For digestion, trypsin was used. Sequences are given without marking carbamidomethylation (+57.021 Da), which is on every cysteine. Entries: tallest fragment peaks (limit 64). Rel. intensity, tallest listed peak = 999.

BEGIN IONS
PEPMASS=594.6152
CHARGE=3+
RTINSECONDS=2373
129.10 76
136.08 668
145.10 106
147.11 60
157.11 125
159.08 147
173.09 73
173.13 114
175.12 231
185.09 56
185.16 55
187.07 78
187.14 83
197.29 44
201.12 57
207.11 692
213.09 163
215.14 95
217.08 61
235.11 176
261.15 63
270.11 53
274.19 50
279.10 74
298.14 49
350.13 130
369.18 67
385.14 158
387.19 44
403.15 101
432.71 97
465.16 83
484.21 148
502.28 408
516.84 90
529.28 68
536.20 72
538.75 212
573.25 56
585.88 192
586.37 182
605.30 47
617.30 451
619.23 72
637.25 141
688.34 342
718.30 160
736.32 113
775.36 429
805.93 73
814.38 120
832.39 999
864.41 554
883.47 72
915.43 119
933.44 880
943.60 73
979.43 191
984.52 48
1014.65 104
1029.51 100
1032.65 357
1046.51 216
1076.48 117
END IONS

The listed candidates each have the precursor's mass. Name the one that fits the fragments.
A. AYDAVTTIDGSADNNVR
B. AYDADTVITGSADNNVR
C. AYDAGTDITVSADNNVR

B, i.e. AYDADTVITGSADNNVR.

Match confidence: 99%
What each peak is: 136.08 -> imm(Y) | 157.11 -> y1-H2O+ | 159.08 -> internal TG | 173.13 -> internal TV-CO | 175.12 -> y1+ | 187.07 -> internal DA | 187.14 -> internal IT-CO | 201.12 -> internal TV | 207.11 -> a2+ | 215.14 -> internal IT | 217.08 -> internal DT | 235.11 -> b2+ | 274.19 -> y2+ | 279.10 -> internal YD | 350.13 -> b3+ | 387.19 -> internal ADTV | 403.15 -> internal DADT | 465.16 -> internal YDAD | 502.28 -> y4+ | 536.20 -> b5+ | 617.30 -> y5+ | 619.23 -> b6-H2O+ | 637.25 -> b6+ | 688.34 -> y6+ | 718.30 -> b7-H2O+ | 736.32 -> b7+ | 775.36 -> y7+ | 814.38 -> y8-H2O+ | 832.39 -> y8+ | 915.43 -> y9-H2O+ | 933.44 -> y9+ | 1029.51 -> y10-NH3+ | 1046.51 -> y10+ | 1076.48 -> b11-H2O+